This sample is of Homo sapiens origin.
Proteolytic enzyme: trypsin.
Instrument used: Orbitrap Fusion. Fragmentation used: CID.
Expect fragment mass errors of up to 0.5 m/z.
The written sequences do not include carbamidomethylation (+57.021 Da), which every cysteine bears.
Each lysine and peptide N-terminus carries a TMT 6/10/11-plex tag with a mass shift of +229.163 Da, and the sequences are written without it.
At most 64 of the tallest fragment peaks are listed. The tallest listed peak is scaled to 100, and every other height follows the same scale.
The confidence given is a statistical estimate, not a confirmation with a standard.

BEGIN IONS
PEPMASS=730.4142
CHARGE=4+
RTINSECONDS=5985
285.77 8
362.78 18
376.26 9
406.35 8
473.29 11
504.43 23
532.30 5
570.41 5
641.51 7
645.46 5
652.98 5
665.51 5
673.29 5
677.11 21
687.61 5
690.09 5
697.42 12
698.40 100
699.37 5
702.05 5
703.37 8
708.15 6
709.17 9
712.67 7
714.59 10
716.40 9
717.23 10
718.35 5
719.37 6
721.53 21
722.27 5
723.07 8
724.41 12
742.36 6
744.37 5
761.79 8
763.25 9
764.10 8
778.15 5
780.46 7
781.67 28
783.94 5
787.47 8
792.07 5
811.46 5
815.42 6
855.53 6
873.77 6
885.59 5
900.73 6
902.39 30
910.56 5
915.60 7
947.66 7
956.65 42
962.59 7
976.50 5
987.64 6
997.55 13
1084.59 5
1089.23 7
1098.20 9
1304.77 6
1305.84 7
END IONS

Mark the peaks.
376.26 → y(1) +K
473.29 → y(2) +P
570.41 → y(3) +P
285.77 → y(3)^2
724.41 → y(5) +PG
362.78 → y(5)^2
811.46 → y(6) +S
406.35 → y(6)^2
504.43 → y(8)^2 +PV
763.25 → y(13)^2
792.07 → y(14)^2 +G
641.51 → b(4)
742.36 → b(5) +T
997.55 → b(8) +PAS
697.42 → b(12)^2
956.65 → b(17)^2
1098.20 → b(20)^2 +PVS

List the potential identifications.
* NLSPTPASPNQGPPPQVPVSPGPPK (prob. 90%)

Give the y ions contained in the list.
y1, y2, y3, y5, y6, y8, y13 and y14.

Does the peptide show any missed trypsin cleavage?
None.

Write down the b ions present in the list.
b4, b5, b8, b12, b17 and b20.

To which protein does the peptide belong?
Endoplasmic reticulum junction formation protein lunapark (LNPK, Q9C0E8), residues 175 to 199.